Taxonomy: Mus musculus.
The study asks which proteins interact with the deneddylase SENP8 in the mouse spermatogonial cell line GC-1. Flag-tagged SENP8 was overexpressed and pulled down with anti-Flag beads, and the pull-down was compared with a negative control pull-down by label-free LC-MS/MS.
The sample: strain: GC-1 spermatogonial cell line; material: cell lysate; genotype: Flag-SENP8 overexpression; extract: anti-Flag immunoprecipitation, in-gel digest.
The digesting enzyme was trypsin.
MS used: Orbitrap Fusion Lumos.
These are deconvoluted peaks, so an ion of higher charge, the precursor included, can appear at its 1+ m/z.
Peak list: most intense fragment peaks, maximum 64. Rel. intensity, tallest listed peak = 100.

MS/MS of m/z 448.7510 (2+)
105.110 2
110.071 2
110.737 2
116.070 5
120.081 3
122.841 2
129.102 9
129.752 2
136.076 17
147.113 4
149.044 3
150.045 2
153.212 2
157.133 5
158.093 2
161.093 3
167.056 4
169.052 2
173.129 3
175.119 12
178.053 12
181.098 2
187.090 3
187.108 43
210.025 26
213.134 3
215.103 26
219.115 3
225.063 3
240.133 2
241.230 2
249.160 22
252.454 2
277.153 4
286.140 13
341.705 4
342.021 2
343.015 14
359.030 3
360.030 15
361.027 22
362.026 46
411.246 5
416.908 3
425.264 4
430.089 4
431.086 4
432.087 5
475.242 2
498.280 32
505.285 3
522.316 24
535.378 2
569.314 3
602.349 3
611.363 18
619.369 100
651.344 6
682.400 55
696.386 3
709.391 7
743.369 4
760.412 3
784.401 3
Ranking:
* DVALSVHR [0.95]
Monoisotopic mass: 895.4876 Da | Backbone bonds with an ion: 5 of 7 | Protein match: Transmembrane protein 237 (Tmem237, Q3V0J1) | Organism: Mus musculus | Observed mass: 895.487 Da
Annotation: 110.071 is imm H | 158.093 is y1-17 | 175.119 is y1 | 187.108 is a2 | 215.103 is b2 | 286.140 is b3 | 341.705 is y6^2 | 411.246 is y3 | 498.280 is y4 | 611.363 is y5 | 682.400 is y6